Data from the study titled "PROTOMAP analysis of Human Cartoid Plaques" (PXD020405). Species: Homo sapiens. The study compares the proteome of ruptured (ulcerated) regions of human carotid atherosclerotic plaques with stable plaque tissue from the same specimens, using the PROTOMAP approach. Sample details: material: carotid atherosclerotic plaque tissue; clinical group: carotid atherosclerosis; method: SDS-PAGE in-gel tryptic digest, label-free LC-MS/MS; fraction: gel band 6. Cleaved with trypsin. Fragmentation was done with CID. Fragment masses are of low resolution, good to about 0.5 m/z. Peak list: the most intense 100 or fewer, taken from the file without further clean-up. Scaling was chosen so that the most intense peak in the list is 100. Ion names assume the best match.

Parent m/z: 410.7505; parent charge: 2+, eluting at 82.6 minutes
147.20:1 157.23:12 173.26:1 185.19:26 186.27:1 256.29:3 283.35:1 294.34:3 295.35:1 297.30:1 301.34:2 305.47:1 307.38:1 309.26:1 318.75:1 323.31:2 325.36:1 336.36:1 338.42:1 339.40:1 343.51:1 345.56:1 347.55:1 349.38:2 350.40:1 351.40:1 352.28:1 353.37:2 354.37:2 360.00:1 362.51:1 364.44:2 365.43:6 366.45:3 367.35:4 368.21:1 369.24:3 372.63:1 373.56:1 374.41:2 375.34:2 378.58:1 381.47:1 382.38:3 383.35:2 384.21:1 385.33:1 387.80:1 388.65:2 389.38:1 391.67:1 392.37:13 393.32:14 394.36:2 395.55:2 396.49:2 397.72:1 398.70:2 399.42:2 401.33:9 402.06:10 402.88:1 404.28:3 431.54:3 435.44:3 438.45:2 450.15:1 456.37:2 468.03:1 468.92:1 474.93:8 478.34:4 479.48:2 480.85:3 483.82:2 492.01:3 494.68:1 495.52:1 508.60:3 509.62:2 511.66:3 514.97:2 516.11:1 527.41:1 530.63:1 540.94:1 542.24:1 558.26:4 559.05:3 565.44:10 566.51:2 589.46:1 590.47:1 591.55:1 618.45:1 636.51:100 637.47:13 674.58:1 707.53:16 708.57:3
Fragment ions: 294.34 (y2), 393.32 (y3), 636.51 (y5), 707.53 (y6), 185.19 (b2), 157.23 (a2), 402.06 (parent-H2O^2+), 394.36 (y3 isotope), 637.47 (y5 isotope), 708.57 (y6 isotope)
Proposed sequence: IAKDVFK
Chance of being right: 98%
PTMs: none; Molecular formula: C39H65N9O10; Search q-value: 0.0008; Measured neutral mass: 819.486 Da